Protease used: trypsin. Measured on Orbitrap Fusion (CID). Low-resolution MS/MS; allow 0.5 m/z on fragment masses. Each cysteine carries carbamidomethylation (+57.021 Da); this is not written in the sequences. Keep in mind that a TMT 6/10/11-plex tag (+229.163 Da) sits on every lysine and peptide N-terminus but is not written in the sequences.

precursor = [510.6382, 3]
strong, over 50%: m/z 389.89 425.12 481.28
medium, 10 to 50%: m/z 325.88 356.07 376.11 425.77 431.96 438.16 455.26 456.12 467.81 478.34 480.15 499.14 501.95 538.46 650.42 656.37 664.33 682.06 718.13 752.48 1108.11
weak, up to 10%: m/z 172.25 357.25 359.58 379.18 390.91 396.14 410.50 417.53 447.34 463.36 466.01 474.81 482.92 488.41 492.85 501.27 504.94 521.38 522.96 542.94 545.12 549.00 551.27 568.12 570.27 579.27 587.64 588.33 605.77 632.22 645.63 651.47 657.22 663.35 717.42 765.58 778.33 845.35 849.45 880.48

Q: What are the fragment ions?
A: y3 at 356.07 | y4 at 455.26 | y7 at 752.48 | y8 at 880.48 | b4 at 650.42 | b4++ at 325.88 | b5++ at 389.89 | b6 at 849.45 | b6++ at 425.12 | b8++ at 538.46 | b10++ at 656.37 | b11+++ at 481.28 | y6-H2O at 663.35 | y8-H2O++ or b10-H2O+++ at 431.96 | b10+++ or y4-NH3 at 438.16 | prec-H2O+++ at 504.94 | y3 isotope at 357.25 | b4 isotope at 651.47

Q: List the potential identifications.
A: LHGLQAILVHEA, 99%

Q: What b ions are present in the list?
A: b4, b5, b6, b8, b10 and b11.

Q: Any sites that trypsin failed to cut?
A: No, none.

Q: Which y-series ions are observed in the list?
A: y3, y4, y7 and y8.